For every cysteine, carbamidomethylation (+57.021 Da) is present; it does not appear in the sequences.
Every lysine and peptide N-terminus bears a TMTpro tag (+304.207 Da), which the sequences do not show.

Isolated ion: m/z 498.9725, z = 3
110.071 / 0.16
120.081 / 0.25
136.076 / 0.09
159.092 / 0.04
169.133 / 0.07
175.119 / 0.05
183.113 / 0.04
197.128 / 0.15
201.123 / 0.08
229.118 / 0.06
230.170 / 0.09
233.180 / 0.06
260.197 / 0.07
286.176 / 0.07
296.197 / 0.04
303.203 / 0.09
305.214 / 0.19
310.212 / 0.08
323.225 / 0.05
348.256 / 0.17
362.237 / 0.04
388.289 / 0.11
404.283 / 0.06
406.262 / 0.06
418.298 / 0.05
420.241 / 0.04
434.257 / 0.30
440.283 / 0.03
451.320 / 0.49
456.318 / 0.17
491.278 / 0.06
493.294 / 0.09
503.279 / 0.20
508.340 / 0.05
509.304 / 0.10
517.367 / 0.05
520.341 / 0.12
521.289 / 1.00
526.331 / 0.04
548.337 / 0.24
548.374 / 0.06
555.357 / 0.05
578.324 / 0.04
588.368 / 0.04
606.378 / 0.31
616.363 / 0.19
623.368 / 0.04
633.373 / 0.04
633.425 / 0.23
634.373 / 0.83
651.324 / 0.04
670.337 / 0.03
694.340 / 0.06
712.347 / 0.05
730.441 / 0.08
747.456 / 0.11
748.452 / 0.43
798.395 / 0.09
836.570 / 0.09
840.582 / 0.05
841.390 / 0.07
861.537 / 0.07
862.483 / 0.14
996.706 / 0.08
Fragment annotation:
y1	451.32
y2	520.34
y3	633.43
y4	748.45
y5	861.54
b1	434.26
b2	521.29
b3	634.37
b4	747.46
b5	862.48
y4-H2O	730.44
b2-H2O	503.28
b3-H2O	616.36
a1	406.26
a3	606.38
parent-NH3^3	493.29
int LS[Dehydrated]	183.11
int SI	201.12
int LD	229.12
whole tag	305.21
Suggested sequence: ESILDLS[Dehydrated]K (0.90)
Molecular formula: C55[13C]14H117N11[15N]4O20
Bonds covered: 7 of 7
Measured neutral mass: 1493.896 Da
Residues whose order the peaks leave open: none

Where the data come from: The sample was obtained from Rattus norvegicus. Experimental condition: material: hippocampus; time: aged (70 weeks old at start); tmt mix: ethanol gavage and water gavage rats; fraction: 17. Digest: trypsin. Instrument of acquisition: Q Exactive HF.